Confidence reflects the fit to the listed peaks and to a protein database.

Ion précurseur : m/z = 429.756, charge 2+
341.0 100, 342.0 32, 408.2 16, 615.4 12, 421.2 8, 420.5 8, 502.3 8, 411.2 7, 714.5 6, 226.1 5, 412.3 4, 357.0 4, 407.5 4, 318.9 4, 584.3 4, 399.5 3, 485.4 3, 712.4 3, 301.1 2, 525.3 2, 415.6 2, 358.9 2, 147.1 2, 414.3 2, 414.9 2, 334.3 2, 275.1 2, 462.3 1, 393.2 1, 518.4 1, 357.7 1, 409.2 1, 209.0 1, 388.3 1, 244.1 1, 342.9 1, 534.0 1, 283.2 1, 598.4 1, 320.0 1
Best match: (+43.01)-TVLNLQK (90%)
Modified residues: carbamylation on the N-terminus
Explained intensity: 15%
Bonds covered: 5 of 6
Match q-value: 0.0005
Protein match: Uncharacterized protein YqaP (yqaP, P45913)
Protein's organism: Bacillus subtilis
Neutral mass: 857.497 Da
Marked peaks: y5 615.4; y4 502.3; y6 714.5; b2-H2O 226.1; b5 584.3; y4-NH3 485.4; b6 712.4

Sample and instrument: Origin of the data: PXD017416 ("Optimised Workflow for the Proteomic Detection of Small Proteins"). organism=Bacillus subtilis subsp. subtilis str. 168. enzyme=trypsin. Precursor fragmentation: CID. Low-resolution MS/MS; allow 0.5 m/z on fragment masses.